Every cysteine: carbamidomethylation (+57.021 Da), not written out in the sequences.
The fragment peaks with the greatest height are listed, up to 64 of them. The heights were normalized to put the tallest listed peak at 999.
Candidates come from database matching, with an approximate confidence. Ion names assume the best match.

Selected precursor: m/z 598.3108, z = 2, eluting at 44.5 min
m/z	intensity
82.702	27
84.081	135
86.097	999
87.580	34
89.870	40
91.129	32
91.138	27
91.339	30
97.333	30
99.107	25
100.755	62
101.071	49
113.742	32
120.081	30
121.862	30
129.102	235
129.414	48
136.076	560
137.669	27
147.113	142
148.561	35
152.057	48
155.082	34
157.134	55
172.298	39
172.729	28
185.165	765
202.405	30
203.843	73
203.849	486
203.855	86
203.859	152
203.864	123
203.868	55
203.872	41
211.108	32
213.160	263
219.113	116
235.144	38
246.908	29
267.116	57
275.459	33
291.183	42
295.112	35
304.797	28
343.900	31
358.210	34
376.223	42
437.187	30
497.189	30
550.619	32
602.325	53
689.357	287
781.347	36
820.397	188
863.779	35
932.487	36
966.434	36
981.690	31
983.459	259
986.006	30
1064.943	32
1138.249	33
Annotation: 86.10: imm(L/I), 185.17: a2, 136.08: imm(Y), 689.36: y6, 213.16: b2, 983.46: y8, 129.10: y1-18, 820.40: y7, 147.11: y1, 84.08: imm(K-17), 267.12: int. YM-28, 602.33: y5, 101.07: imm(Q), 376.22: b3, 966.43: y8-17, 295.11: int. YM, 358.21: b3-18
Matches:
  VLYMSNNQVK (very high, 99%)
Mods: none
Formula: C52H86N14O16S
Precursor error: +0.3 ppm
Cleavages seen: 5 of 9
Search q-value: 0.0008
Residues whose order the peaks leave open: V1-L2, N6-V9

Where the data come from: Proteins were cut into peptides with trypsin. The data come from Q Exactive.